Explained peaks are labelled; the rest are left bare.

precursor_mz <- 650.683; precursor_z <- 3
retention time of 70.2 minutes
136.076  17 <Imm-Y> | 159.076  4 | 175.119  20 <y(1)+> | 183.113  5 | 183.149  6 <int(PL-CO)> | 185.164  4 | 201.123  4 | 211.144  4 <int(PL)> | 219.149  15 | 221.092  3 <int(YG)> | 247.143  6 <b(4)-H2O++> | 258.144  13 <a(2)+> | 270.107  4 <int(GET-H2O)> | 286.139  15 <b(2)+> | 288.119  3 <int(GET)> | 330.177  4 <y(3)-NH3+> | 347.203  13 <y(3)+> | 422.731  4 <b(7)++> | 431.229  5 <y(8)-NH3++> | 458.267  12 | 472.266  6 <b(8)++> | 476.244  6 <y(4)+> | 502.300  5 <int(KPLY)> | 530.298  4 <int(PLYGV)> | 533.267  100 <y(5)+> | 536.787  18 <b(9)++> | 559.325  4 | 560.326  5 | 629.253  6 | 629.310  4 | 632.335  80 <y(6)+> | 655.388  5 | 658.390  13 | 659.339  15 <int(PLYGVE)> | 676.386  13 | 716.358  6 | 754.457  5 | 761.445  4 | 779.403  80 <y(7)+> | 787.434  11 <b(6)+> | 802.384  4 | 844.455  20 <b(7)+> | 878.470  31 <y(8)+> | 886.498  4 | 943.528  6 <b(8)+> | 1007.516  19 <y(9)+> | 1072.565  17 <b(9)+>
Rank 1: [Carbamidomethyl]-VEKPLYGVEVFVGETAR (60%) or VE[Carbamidomethyl]KPLYGVEVFVGETAR (10%)
Positional isomers that this scan does not fully resolve.
Precursor neutral mass: 1949.027 Da

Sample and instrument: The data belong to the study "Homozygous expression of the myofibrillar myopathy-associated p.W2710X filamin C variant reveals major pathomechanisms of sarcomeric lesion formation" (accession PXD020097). Organism of origin: Mus musculus. The sample: material: soleus muscle fiber sarcoplasm, laser-microdissected; extract: tryptic digest. The protease here was trypsin. Instrument | Q Exactive.